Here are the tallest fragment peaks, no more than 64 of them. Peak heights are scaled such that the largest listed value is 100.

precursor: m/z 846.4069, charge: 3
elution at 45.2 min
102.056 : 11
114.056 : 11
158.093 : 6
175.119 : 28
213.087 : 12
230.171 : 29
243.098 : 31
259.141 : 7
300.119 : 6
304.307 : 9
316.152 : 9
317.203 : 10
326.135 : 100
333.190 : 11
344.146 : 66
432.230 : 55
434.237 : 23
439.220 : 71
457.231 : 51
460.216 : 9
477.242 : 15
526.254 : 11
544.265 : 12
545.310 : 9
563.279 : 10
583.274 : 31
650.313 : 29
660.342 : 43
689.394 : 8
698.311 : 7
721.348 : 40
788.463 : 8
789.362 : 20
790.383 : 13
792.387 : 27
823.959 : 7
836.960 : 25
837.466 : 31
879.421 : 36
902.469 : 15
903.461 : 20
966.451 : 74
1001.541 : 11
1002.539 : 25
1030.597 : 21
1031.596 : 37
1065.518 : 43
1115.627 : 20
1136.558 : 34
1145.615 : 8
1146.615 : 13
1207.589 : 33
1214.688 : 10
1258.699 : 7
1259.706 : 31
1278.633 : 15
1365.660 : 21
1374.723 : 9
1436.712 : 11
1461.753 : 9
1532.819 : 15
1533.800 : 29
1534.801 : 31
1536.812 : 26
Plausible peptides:
1) [+42.0106]-AETLSGLGDSGAASAAAVSSAASETGTR	confident, 99%
Modifications: acetylation on the N-terminus | Monoisotopic mass: 2536.1889 Da | Intensity explained: 57% | Protein match: Scaffold attachment factor B1 (Safb, O88453) | Position in protein: 2-29 | Precursor neutral mass: 2536.199 Da
Identified fragments: 102.06 immonium E; 114.06 b1; 158.09 y1-NH3; 175.12 y1; 243.10 b2; 259.14 y2-NH3; 316.15 a3; 326.14 b3-H2O; 333.19 y3; 344.15 b3; 434.24 y4; 439.22 b4-H2O; 457.23 b4; 526.25 b5-H2O; 544.27 b5; 563.28 y5; 583.27 b6-H2O; 650.31 y6; 721.35 y7; 792.39 y8; 879.42 y9; 966.45 y10; 1065.52 y11; 1136.56 y12; 1207.59 y13; 1278.63 y14; 1365.66 y15; 1436.71 y16
Probable second peptide in the scan: [+229.1629]-SDIDEIVLVGGSTR, 2+, precursor 845.47. Ions: 432.23 b2; 477.24 y5; 545.31 b3; 660.34 b4; 689.39 y7; 788.46 y8; 902.47 b6; 1001.54 b7; 1030.60 y10; 1145.62 y11; 1258.70 y12

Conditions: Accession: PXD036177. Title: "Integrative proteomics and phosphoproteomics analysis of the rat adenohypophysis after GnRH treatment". The sample is from Rattus norvegicus. Recorded for this sample: material: adenohypophysis; multiplexed conditions: negative control and GnRH (gonadorelin) treated. The digestion used trypsin. Run on Q Exactive HF, fragmented with HCD.